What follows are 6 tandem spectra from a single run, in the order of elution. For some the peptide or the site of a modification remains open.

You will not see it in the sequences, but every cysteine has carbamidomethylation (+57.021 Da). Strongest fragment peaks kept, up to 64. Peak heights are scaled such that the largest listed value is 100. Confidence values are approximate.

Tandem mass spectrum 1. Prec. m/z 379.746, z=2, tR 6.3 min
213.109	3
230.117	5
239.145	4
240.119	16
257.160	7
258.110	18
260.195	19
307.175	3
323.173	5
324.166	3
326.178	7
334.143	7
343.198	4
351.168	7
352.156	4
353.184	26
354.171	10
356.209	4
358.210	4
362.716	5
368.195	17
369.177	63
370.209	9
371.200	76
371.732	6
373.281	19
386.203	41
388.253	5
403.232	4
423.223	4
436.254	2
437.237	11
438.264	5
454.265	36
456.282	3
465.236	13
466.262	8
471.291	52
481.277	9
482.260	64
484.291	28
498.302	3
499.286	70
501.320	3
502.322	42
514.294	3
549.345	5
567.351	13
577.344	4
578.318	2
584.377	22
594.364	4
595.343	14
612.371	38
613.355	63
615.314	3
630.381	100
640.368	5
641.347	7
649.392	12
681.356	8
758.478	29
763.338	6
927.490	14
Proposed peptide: QLGSILK
How sure: long shot
Alternative assignments: AEGKIIK - long shot
More than one sequence is compatible with the scan.
Neutral mass: 757.477 Da
What each peak is, assuming the first: {"y2+": 260.195, "a4+": 358.210, "b4-H2O+": 368.195, "b4-NH3+": 369.177, "y3+": 373.281, "b4+": 386.203, "a5+": 471.291, "b5-H2O+": 481.277, "b5-NH3+": 482.260, "b5+": 499.286, "a6+": 584.377, "b6-H2O+": 594.364, "b6-NH3+": 595.343, "b6+": 612.371, "precursor+": 758.478}

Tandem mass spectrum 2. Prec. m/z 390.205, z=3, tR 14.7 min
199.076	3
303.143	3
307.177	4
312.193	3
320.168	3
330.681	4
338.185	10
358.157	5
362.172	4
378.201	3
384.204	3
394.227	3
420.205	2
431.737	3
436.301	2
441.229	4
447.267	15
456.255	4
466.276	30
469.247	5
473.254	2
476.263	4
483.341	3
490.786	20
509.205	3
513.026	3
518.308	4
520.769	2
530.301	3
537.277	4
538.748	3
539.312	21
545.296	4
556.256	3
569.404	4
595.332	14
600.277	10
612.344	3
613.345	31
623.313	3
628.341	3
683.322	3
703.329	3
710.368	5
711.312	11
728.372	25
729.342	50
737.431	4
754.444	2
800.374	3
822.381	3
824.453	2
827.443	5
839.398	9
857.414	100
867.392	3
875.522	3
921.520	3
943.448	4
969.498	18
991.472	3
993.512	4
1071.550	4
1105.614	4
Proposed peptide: PTIEDFYRK
How sure: near certain
Molecular formula: C54H81N13O16
Backbone bonds with an ion: 5 of 8
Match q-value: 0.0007
Neutral mass: 1167.593 Da
What each peak is: {"y4++": 307.177, "b3+": 312.193, "precursor-H2O+++": 384.204, "y6-H2O++": 420.205, "b4+": 441.229, "y3+": 466.276, "b5+": 556.256, "y4-H2O+": 595.332, "y4+": 613.345, "b6+": 703.329, "y5-H2O+": 710.368, "y5+": 728.372, "y6-H2O+": 839.398, "y6+": 857.414, "y8+": 1071.550}

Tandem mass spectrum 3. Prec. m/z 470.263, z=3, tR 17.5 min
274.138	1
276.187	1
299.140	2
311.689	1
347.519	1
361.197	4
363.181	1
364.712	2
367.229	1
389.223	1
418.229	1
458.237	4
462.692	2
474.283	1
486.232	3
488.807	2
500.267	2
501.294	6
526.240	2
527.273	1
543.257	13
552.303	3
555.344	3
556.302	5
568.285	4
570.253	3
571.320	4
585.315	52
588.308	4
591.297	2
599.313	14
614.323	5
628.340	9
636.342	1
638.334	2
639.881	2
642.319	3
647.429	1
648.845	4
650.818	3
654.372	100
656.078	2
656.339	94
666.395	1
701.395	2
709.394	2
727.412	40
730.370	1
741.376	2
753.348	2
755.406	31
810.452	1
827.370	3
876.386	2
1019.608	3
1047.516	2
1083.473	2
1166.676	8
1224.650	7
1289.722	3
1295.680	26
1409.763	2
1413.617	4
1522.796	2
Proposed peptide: IAREEGVPT[-18.0106]LWR
How sure: very likely
Molecular formula: C64H101N19O17
Backbone bonds with an ion: 7 of 11
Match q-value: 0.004
Protein: Mitochondrial 2-oxoglutarate/malate carrier protein (Slc25a11, Q9CR62)
Neutral mass: 1407.767 Da
What each peak is: {"y2+": 361.197, "y3+": 474.283, "int. AREE": 486.232, "a5+": 571.320, "b5+": 599.313, "a6+": 628.340, "b6-H2O+": 638.334, "y5+": 654.372, "b6+": 656.339, "a7+": 727.412, "b7+": 755.406, "y7+": 810.452, "y10+": 1224.650, "y11+": 1295.680}

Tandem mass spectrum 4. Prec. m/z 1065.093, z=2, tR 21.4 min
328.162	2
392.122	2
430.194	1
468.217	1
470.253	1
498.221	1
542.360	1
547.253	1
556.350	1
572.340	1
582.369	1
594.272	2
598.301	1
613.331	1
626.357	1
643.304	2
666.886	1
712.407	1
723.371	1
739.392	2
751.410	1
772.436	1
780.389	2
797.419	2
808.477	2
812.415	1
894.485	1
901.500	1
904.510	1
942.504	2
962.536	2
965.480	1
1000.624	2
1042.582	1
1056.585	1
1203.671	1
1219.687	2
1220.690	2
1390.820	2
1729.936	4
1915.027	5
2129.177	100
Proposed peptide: VNNAS[+27.9949]LIGLGYTQTLRPGVK
How sure: long shot
Neutral mass: 2128.171 Da
What each peak is: {"b3+": 328.162, "y5+": 556.350, "y12++": 666.886, "b7-NH3+": 723.371, "b8-NH3+": 780.389, "b8+": 797.419, "y15++": 808.477, "y17++": 901.500, "b18++": 942.504, "precursor-NH3++": 1056.585, "y11+": 1219.687, "y11+ 13C": 1220.690, "b16+": 1729.936, "precursor+": 2129.177}

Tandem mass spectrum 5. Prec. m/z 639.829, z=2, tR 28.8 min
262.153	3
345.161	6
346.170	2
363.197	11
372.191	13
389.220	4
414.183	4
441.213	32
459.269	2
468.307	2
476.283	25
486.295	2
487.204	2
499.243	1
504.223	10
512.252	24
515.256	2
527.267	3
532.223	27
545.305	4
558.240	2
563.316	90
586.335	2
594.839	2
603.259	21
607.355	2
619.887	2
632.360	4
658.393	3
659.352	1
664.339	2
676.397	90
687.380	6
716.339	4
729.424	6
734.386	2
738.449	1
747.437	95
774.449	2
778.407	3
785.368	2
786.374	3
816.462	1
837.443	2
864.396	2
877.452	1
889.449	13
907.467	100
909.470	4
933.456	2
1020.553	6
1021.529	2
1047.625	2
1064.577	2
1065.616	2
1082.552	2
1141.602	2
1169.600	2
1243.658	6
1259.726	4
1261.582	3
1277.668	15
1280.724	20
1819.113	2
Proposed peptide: [-18.0106]-EFICALSITSR
How sure: likely
Neutral mass: 1277.643 Da
What each peak is: {"y2+": 262.153, "int. ICA": 345.161, "y3-NH3+": 346.170, "y3+": 363.197, "b3+": 372.191, "y4+": 476.283, "b4+": 532.223, "y5-H2O+": 545.305, "y5+": 563.316, "b5+": 603.259, "y6-H2O+": 658.393, "y6+": 676.397, "b6+": 716.339, "y7-H2O+": 729.424, "y7+": 747.437, "b7-H2O+": 785.368, "y8-H2O+": 889.449, "y8+": 907.467, "y9+": 1020.553}

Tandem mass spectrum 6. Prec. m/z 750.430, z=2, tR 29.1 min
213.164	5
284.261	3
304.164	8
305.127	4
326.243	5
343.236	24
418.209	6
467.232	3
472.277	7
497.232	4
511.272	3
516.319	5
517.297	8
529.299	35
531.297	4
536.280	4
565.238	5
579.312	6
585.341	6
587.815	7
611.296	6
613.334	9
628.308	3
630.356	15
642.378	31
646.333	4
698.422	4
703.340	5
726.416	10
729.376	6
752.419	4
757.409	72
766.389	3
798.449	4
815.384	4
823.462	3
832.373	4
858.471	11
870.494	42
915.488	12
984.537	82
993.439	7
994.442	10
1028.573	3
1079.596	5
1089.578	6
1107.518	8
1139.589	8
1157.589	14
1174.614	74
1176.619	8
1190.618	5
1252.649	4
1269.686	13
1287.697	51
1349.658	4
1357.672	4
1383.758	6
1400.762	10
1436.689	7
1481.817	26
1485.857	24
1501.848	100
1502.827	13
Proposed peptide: VLIW[+3.9949]NLDIGEPVK
How sure: very likely
Molecular formula: C70H114N16O20
Backbone bonds with an ion: 10 of 12
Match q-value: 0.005
Protein: Coronin-2B (Coro2b, Q8BH44)
Neutral mass: 1498.845 Da
What each peak is: {"b2+": 213.164, "int. IW[+3.9949]": 304.164, "int. W[+3.9949]N": 305.127, "b3+": 326.243, "y3+": 343.236, "int. IW[+3.9949]N": 418.209, "y4+": 472.277, "b4+": 516.319, "y5+": 529.299, "int. LIW[+3.9949]N": 531.297, "y10++": 587.815, "b5-NH3+": 613.334, "b5+": 630.356, "y6+": 642.378, "b6-NH3+": 726.416, "y7+": 757.409, "b7+": 858.471, "y8+": 870.494, "y9+": 984.537, "b9+": 1028.573, "y10-NH3+": 1157.589, "y10+": 1174.614, "y11-H2O+": 1269.686, "y11+": 1287.697, "y12-NH3+": 1383.758, "y12+": 1400.762}

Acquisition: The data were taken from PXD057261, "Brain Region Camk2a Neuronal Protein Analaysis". Origin (species): Mus musculus. Camk2a+ excitatory neurons in mice were labelled in vivo with a cell-type-specific BONCAT tool (mutant PheRS expressed under Camk2a-Cre), brain regions were dissected, and labelled nascent proteins were enriched and analysed by LC-MS. These runs compare cortex from a BONCAT transgenic mouse with a wild-type background control to identify labelled neuronal proteins. Sample conditions: extract: BONCAT-labelled protein enrichment (DBCO beads). Protease used: trypsin. Measurements were performed with timsTOF Pro as the instrument.